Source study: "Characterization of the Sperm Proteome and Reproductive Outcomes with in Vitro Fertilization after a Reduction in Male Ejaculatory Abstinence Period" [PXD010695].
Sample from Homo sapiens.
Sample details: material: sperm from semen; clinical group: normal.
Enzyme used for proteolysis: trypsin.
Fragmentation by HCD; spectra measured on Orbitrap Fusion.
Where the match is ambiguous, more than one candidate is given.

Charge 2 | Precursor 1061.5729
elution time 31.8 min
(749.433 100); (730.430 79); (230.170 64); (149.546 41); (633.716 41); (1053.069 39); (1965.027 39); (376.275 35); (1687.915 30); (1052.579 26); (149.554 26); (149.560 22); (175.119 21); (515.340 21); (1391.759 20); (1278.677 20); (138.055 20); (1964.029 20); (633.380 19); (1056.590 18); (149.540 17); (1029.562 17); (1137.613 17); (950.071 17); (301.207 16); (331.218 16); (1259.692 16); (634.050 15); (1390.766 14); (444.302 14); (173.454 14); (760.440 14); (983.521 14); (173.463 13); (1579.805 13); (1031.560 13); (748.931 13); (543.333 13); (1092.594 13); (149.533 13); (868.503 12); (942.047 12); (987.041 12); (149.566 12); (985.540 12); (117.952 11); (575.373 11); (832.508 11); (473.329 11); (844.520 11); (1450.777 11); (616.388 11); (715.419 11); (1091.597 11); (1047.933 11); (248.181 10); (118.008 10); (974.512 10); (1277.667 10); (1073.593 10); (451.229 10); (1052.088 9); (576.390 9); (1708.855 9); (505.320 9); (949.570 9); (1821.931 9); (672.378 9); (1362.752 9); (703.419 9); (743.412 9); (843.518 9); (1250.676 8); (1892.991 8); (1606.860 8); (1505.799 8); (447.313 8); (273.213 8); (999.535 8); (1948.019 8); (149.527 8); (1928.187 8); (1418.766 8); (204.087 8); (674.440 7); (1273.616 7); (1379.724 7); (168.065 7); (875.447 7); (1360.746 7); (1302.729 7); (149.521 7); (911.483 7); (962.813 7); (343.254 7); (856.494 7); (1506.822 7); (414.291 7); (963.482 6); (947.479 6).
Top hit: [+229.1629]-ALEEALEAK[+229.1629]EEFER - confident
Modifications: a TMT 6/10/11-plex tag on the N-terminus and a TMT 6/10/11-plex tag on K9; Chemical formula: C88[13C]8H154N20[15N]2O31; Monoisotopic mass: 2121.1359 Da; Backbone bonds with an ion: 10 of 13; From protein: Myosin-10 (MYH10, P35580); Measured neutral mass: 2121.131 Da; Residues the ladder does not order: K9-E11, F12-E13
Assigned peaks: y1+ = 175.119, y3+ = 451.229, y7+ = 1137.613, y9+ = 1379.724, y10+ = 1450.777, y11+ = 1579.805, y12+ = 1708.855, y13+ = 1821.931, y13++ = 911.483, b1+ = 301.207, b2+ = 414.291, b3+ = 543.333, b4+ = 672.378, b5+ = 743.412, b6+ = 856.494, b7+ = 985.540, b8+ = 1056.590, b13+ = 1948.019, b13++ = 974.512, a1+ = 273.213, a3+ = 515.340, a5+ = 715.419, p-H2O++ = 1052.579, p-NH3++ = 1053.069, intact tag = 230.170